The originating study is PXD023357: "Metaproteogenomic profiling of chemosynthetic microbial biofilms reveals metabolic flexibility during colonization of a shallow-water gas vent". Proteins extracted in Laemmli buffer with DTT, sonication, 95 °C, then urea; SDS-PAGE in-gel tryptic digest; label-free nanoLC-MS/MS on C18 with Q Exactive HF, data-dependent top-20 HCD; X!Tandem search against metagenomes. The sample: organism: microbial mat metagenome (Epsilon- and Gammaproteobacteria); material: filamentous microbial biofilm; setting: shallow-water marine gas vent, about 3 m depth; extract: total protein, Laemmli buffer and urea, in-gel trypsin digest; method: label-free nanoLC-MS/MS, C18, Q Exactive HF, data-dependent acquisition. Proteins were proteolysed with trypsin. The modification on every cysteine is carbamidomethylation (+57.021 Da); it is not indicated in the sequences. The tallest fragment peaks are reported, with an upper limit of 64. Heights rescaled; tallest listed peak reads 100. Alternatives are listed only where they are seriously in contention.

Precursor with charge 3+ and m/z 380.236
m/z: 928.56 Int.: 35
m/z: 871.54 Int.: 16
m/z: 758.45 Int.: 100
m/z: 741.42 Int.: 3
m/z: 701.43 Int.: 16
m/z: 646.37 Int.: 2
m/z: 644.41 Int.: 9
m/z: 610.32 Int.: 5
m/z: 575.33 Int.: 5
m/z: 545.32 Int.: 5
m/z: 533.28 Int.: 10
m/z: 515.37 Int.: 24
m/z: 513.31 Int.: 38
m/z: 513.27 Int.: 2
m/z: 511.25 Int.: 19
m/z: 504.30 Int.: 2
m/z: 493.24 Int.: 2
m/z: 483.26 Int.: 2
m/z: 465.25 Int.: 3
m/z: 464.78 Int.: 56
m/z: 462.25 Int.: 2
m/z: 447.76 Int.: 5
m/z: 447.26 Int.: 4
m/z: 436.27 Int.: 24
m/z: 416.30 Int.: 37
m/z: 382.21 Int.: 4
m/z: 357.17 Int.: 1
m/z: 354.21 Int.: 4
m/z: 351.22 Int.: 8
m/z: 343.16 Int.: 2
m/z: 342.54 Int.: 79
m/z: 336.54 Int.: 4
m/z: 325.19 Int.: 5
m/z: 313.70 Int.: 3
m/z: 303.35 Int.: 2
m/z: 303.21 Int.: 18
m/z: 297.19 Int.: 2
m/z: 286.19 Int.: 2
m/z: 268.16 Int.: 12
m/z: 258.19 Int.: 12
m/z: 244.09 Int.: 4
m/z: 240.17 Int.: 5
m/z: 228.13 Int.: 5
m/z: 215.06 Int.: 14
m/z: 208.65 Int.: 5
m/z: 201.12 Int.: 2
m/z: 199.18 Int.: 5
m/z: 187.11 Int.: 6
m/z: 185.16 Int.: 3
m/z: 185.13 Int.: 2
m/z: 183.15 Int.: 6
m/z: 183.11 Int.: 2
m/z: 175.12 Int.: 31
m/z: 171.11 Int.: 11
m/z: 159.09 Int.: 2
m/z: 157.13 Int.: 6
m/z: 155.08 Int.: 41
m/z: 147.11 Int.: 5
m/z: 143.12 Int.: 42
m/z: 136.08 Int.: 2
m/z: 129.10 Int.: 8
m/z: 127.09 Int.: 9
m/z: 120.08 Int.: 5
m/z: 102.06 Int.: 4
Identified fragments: 175.12 is y1, 303.21 is y2, 416.30 is y3, 208.65 is y3^2, 515.37 is y4, 258.19 is y4^2, 644.41 is y5, 701.43 is y6, 351.22 is y6^2, 758.45 is y7, 871.54 is y8, 436.27 is y8^2, 928.56 is y9, 464.78 is y9^2, 513.31 is y10^2, 342.54 is y10^3, 268.16 is b3, 286.19 is y2-NH3, 313.70 is y5-H2O^2, 741.42 is y7-NH3, 504.30 is y10-H2O^2, 183.15 is a2, 240.17 is a3, 127.09 is internal PG-CO, 143.12 is internal GL-CO, 155.08 is internal PG, 171.11 is internal GL, 228.13 is internal GLG, 244.09 is internal GGE, 325.19 is internal PGLG, 343.16 is internal GGEV, 357.17 is internal LGGE, 382.21 is internal PGLGG, 511.25 is internal PGLGGE, 102.06 is imm(E)
Call: IPGLGGEVLKR, 0.99
Molecular formula: C51H91N15O14 | Calculated monoisotopic mass: 1137.6870 Da | Matched intensity: 85% | Bonds covered: 10 of 10 | Measured neutral mass: 1137.686 Da